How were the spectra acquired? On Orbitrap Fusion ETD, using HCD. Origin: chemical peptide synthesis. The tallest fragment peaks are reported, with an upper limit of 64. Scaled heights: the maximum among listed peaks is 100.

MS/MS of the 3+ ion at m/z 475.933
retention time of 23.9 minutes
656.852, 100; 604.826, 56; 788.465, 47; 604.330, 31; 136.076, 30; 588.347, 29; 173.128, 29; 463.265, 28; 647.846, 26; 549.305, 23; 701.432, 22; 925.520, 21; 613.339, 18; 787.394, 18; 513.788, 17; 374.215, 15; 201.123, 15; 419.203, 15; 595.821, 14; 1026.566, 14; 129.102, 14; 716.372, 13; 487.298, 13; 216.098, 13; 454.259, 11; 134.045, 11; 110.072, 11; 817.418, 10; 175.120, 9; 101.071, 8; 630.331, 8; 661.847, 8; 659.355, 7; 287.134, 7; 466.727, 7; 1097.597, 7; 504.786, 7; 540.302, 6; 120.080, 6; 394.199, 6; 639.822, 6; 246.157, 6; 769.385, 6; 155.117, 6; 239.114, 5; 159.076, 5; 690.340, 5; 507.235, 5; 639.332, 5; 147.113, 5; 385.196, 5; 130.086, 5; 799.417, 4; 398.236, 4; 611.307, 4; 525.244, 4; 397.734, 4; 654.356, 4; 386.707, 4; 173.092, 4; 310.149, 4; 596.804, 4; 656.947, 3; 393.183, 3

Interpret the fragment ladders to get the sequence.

Neutral mass 1424.777 Da (precursor m/z 475.933, 3+).

y ions read from the C-terminal end; the starting point is water plus a proton (19.018):
y1 175.120: +156.102 = R
y2 246.157: +71.037 = A
y3 374.215: +128.058 = Q
y4 487.298: +113.083 = L/I
y5 588.347: +101.049 = T
y6 701.432: +113.085 = L/I
y7 788.465: +87.033 = S
y8 925.520: +137.055 = H
y9 1026.566: +101.046 = T
y10 1097.597: +71.031 = A
Delta (MH+ - last y): 328.19 = a stretch of undetermined residues

These singly charged ions give only part of the sequence: [328.19 Da]ATHSLTLQAR. Leu and Ile weigh the same, so both are written L.

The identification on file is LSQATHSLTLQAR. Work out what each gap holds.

Gap 328.19 -> LSQ (328.175)
Total: 1424.774 Da calculated, 1424.777 Da from the precursor.

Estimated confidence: 0.99
What each peak is:
| m/z | ion |
|---|---|
| 175.120 | y1 |
| 246.157 | y2 |
| 374.215 | y3 |
| 487.298 | y4 |
| 588.347 | y5 |
| 701.432 | y6 |
| 788.465 | y7 |
| 925.520 | y8 |
| 463.265 | y8^2+ |
| 1026.566 | y9 |
| 513.788 | y9^2+ |
| 1097.597 | y10 |
| 549.305 | y10^2+ |
| 613.339 | y11^2+ |
| 656.852 | y12^2+ |
| 201.123 | b2 |
| 454.259 | y8-18^2+ |
| 504.786 | y9-18^2+ |
| 540.302 | y10-18^2+ |
| 604.330 | y11-18^2+ |
| 604.826 | y11-17^2+ |
| 647.846 | y12-18^2+ |
| 173.128 | a2 |
| 173.092 | internal AT |
| 216.098 | internal SQ |
| 239.114 | internal TH |
| 287.134 | internal SQA |
| 310.149 | internal ATH |
| 101.071 | imm Q |
| 110.072 | imm H |